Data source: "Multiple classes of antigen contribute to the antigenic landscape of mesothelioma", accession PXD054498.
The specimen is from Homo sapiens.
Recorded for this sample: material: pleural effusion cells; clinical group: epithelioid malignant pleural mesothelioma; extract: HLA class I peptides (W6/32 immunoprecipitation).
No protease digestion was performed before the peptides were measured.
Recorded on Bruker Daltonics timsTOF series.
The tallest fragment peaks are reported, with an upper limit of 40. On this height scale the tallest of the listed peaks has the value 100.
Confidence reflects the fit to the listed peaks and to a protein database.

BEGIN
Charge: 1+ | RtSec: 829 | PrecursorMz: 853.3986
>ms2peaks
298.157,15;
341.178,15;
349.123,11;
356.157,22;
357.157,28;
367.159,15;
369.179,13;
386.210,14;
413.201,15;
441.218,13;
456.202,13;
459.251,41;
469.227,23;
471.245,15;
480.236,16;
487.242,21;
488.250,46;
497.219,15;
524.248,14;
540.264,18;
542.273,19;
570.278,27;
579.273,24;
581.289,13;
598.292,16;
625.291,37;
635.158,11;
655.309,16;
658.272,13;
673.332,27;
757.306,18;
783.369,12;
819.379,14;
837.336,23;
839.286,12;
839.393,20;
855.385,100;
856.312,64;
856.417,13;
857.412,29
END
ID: TQSGIAGGY
Conf.: 90%
Runners-up: GNTTLNSF, 5%
Different peptides fit this precursor.
Mods: none
Chemical formula: C36H56N10O14
Calculated monoisotopic mass: 852.3977 Da
Backbone bonds with an ion: 2 of 8
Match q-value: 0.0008
Observed mass: 852.391 Da
Peak identities for the first candidate:
356.157,b(4)-H2O
367.159,y(4)
459.251,a(5)
469.227,b(5)-H2O
480.236,y(5)
487.242,b(5)
540.264,b(6)-H2O
598.292,b(7)-NH3
655.309,b(8)-NH3